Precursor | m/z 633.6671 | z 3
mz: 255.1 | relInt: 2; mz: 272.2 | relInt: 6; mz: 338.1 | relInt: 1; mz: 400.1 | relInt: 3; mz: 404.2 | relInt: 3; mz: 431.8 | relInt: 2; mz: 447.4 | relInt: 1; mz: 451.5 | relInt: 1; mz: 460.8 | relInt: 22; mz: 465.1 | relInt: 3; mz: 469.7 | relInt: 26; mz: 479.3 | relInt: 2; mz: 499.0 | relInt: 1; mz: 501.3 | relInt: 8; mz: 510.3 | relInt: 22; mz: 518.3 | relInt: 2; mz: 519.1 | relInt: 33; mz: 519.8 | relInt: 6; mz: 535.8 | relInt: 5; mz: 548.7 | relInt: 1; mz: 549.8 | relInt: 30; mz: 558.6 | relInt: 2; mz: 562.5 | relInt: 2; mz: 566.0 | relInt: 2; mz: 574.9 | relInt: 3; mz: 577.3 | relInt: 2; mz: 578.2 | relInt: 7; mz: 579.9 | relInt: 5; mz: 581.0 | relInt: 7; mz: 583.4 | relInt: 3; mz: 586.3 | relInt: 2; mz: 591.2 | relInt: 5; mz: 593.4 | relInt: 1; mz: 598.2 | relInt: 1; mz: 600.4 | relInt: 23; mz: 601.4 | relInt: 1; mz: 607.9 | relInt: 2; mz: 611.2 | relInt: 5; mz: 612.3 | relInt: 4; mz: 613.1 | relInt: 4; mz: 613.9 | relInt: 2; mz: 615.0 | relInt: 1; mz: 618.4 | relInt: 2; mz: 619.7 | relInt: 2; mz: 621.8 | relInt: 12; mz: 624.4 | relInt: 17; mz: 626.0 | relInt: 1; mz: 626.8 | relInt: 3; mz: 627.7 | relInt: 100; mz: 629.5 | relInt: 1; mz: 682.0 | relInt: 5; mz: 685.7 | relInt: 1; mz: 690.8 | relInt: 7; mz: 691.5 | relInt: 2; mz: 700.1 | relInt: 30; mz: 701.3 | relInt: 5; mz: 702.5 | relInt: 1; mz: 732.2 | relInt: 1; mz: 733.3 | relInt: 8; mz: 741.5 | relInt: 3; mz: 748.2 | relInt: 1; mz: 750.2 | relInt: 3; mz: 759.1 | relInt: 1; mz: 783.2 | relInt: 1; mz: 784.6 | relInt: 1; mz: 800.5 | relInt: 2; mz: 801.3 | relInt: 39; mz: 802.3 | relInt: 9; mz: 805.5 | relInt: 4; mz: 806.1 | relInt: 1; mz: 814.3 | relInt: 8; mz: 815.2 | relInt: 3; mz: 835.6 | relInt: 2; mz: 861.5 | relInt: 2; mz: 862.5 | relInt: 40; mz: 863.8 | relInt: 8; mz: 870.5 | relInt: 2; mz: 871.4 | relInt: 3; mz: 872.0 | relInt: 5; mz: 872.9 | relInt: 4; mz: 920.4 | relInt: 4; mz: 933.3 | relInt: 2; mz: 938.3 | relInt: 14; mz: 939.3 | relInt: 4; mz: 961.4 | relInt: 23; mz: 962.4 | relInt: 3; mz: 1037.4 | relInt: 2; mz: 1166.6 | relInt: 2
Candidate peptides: {"[TMTpro]-VDDVEVHTAQTQPR": "99%"}
Modified residues: a TMTpro tag on the N-terminus; Mass error: -1.2 ppm; Share of listed intensity explained: 73%; Cleavages seen: 8 of 13; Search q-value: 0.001; Measured neutral mass: 1897.979 Da; Termini: one end was not made by the enzyme
Labelled peaks: 272.2 y2 | 400.1 y3 | 404.2 b1 | 460.8 y8-H2O^2+ or y12^3+ | 469.7 y8^2+ | 510.3 y9-H2O^2+ | 519.1 y9^2+ or b2 | 549.8 b7^2+ | 600.4 b8^2+ | 611.2 y5-H2O | 624.4 y11-H2O^2+ | 627.7 precursor-H2O^3+ | 700.1 y6 or b10^2+ | 733.3 b4 | 750.2 b11^2+ | 801.3 y7 | 802.3 y7 M+1 | 814.3 b12^2+ | 862.5 b5 | 920.4 y8-H2O | 938.3 y8 | 939.3 y8 M+1 | 961.4 b6 | 962.4 b6 M+1

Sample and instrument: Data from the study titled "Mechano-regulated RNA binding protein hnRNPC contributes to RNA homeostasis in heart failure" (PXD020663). Sample source (organism): Homo sapiens. The study asks how extracellular matrix remodelling in heart failure changes the RNA-binding protein hnRNPC, its localisation to the sarcomeric Z-disk, and alternative splicing. The proteomics part uses hnRNPC immunoprecipitation and TMT-labelled quantitative proteomics. Digestion of the proteins employed trypsin. Fragmentation: CID; instrument: Orbitrap Fusion Lumos. Expect fragment mass errors of up to 0.5 m/z.